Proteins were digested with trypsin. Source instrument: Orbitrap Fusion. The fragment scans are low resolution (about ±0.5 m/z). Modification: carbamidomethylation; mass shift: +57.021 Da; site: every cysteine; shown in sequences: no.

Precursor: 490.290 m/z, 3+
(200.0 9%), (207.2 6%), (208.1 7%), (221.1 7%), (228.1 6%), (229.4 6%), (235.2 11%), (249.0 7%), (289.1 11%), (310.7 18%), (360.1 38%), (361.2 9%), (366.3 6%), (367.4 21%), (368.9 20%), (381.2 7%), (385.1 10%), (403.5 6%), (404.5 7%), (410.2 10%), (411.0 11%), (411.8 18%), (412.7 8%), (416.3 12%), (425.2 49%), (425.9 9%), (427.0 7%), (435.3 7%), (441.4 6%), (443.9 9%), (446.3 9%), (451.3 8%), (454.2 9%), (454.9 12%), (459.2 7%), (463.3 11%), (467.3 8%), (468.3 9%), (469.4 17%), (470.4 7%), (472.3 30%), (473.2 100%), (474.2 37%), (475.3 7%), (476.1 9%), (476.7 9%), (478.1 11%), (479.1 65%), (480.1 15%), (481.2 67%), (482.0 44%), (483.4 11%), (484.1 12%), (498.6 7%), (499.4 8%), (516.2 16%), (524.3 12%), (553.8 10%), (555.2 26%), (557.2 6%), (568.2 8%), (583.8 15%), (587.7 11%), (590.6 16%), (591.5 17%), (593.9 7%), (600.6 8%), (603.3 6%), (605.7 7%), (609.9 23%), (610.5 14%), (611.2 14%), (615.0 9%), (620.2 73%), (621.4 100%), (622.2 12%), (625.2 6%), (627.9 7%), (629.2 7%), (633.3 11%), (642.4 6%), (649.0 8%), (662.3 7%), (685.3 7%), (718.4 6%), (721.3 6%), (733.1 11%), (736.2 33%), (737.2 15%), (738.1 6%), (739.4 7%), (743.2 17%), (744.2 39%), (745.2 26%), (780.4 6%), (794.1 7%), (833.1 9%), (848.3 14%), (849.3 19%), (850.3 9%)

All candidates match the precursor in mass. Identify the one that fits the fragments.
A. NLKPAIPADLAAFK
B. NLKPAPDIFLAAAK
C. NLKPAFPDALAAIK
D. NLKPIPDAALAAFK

B
Matched b and y ion counts: 9 for A, 20 for B, 9 for C and 9 for D.

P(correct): 0.99
Fragment assignments:
* 289.1 = y3
* 360.1 = y4
* 473.2 = y5
* 620.2 = y6
* 367.4 = y7(2+)
* 848.3 = y8
* 557.2 = y11(2+)
* 621.4 = y12(2+)
* 228.1 = b2
* 736.2 = b7
* 368.9 = b7(2+)
* 849.3 = b8
* 555.2 = b10(2+)
* 590.6 = b11(2+)
* 200.0 = a2 or y2-H2O
* 425.2 = b8(2+) or y8(2+)
* 361.2 = y4 M+1
* 474.2 = y5 M+1
* 737.2 = b7 M+1
* 850.3 = b8 M+1